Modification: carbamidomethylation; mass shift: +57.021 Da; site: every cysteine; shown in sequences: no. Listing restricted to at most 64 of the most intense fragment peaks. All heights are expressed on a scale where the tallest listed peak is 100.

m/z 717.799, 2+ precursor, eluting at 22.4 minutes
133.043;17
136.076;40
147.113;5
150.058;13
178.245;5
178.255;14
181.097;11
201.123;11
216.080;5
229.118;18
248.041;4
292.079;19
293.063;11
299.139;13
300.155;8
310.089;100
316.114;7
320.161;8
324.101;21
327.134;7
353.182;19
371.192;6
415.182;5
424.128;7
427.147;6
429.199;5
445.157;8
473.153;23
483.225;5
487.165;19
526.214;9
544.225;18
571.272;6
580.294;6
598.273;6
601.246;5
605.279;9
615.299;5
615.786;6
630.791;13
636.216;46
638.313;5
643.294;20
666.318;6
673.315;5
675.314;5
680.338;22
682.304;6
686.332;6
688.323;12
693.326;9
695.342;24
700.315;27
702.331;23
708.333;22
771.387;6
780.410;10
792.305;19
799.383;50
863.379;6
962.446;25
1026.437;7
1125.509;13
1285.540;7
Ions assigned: 150.058 y(1) +M | 310.089 y(2) +C | 473.153 y(3) +Y | 636.216 y(4) +Y | 792.305 y(6) +GV | 229.118 b(2) +VE | 300.155 b(3) +A | 429.199 b(4) +E | 544.225 b(5) +D | 643.294 b(6) +V | 700.315 b(7) +G | 799.383 b(8) +V | 962.446 b(9) +Y | 1125.509 b(10) +Y | 1285.540 b(11) +C | 292.079 y(2)-H2O | 526.214 b(5)-H2O | 682.304 b(7)-H2O | 201.123 a(2) | 615.299 a(6) | 771.387 a(8) | 299.139 internal YY-CO | 316.114 internal AED | 320.161 internal GVY | 324.101 internal YC | 327.134 internal YY | 371.192 internal DVGV | 415.182 internal AEDV | 445.157 internal EAED | 483.225 internal GVYY | 487.165 internal YYC | 133.043 Imm-C(cam) | 136.076 Imm-Y
Peptide: VEAEDVGVYYCM
Certainty: very strong
Other contenders: none
Bonds covered: 10 of 11
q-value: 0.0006

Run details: Source species: Homo sapiens. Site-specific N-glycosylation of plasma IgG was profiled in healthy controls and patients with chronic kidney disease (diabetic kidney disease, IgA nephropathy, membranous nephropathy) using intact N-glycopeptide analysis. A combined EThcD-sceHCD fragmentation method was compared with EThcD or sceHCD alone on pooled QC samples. Experimental condition: material: blood plasma IgG; clinical group: healthy control. Proteolysis: trypsin. Which instrument and fragmentation? Orbitrap Fusion Lumos and HCD.